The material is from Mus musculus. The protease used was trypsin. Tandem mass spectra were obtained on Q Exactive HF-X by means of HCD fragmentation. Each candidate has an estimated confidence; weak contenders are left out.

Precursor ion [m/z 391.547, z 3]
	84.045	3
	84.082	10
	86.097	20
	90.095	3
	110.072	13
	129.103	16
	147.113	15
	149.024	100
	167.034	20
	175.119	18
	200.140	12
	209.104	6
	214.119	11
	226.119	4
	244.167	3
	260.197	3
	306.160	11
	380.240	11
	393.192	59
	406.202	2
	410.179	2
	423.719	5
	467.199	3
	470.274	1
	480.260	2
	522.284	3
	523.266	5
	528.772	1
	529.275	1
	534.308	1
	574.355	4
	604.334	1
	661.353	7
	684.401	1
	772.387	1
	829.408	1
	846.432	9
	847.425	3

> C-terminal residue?
That is lysine (K).

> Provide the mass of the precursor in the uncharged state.
1171.619 Da, i.e. (m/z − 1.00728) × 3.

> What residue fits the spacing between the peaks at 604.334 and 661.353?
The separation is 57.019, consistent with glycine (G) at residue mass 57.021.

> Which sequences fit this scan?
VNIGQGSHPQK[Label:13C(6)15N(2)]
Est. probability: 0.99

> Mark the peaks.
84.05: Q-NH3 immonium, 86.10: L/I immonium, 110.07: H immonium, 214.12: b2, 380.24: y3, 410.18: int QGSH, 423.72: y8++, 480.26: y9++, 528.77: y10-NH3++, 529.28: y10-NH3++ 13C, 604.33: y5, 661.35: y6, 772.39: y7-NH3, 829.41: y8-NH3, 846.43: y8

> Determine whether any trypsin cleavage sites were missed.
There are none.

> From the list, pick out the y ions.
y3, y5, y6, y8 and y9.